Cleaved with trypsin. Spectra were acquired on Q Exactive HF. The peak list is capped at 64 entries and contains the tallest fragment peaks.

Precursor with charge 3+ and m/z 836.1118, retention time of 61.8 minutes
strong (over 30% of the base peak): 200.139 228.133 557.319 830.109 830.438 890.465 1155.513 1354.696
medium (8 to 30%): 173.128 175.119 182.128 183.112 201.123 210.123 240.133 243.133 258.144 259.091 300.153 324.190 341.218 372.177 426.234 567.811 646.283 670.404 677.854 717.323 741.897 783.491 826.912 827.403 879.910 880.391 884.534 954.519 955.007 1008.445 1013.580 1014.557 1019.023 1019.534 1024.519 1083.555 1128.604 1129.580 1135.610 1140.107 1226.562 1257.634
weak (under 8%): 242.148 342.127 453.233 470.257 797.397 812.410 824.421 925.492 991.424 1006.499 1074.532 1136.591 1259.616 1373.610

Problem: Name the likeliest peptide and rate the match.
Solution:
#1 QVIEEKPAEKPEDETILPWVR | 99%

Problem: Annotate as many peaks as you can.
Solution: [(175.119, "y(1)"), (200.139, "a(2)"), (210.123, "b(2)-H2O"), (228.133, "b(2)"), (240.133, "int(EK-H2O)"), (243.133, "int(IE)"), (258.144, "int(EK)"), (259.091, "int(EE)"), (324.190, "b(3)-NH3"), (341.218, "b(3)"), (342.127, "int(PED)"), (372.177, "int(IEE)"), (426.234, "int(EKPA)"), (453.233, "b(4)-NH3"), (470.257, "b(4)"), (557.319, "y(4)"), (567.811, "b(10)-H2O^2"), (670.404, "y(5)"), (677.854, "y(11)^2"), (741.897, "y(12)^2"), (783.491, "y(6)"), (830.109, "precursor-H2O^3"), (830.438, "precursor-NH3^3"), (884.534, "y(7)"), (890.465, "y(15)^2"), (954.519, "y(16)^2"), (1013.580, "y(8)"), (1019.023, "y(17)^2"), (1024.519, "b(9)"), (1083.555, "y(18)^2"), (1128.604, "y(9)"), (1135.610, "b(10)-NH3"), (1140.107, "y(19)^2"), (1257.634, "y(10)"), (1354.696, "y(11)")]

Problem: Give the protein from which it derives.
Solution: Titin (A0A7M7QQV0), residues 5248 to 5268 (not unique: other genes encoding it, 6).

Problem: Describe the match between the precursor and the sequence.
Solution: Calculated m/z: 836.1111; error: +0.8 ppm.